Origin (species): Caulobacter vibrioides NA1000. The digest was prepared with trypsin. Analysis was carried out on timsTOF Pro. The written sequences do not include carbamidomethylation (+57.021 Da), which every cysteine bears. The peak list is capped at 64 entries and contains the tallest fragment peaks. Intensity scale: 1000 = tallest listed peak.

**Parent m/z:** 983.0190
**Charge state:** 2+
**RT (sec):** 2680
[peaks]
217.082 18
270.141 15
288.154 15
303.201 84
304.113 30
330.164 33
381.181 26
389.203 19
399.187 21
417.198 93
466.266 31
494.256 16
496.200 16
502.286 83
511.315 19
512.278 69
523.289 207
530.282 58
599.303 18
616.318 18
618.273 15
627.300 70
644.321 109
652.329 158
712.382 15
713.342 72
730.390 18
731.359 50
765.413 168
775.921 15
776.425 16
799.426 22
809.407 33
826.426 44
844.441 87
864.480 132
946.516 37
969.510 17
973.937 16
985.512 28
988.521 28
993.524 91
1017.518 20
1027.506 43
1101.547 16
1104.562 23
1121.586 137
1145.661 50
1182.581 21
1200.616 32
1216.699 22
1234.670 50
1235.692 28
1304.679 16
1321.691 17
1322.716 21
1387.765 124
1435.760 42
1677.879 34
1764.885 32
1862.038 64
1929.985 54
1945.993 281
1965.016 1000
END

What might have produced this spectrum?
LSSELNSLQEVLEGYKR
Probability correct: 99%

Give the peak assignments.
y3	466.27
y4	523.29
y5	652.33
y6	765.41
y7	864.48
y8	993.52
y9	1121.59
y10	1234.67
y11	1321.69
y12	1435.76
y14	1677.88
y15	1764.89
b3	288.15
b4	417.20
b5	530.28
b6	644.32
b7	731.36
b8	844.44
b10	1101.55
b11	1200.62
y9-17	1104.56
y11-17	1304.68
b3-18	270.14
b4-18	399.19
b5-18	512.28
b6-17	627.30
b7-18	713.34
b8-18	826.43
b11-18	1182.58
a4	389.20
a5	502.29
prec	1965.02
int(SE)	217.08
int(SSE)	304.11
int(SEL)	330.16

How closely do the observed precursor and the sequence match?
m/z (calc) = 983.0180; error = +1.0 ppm.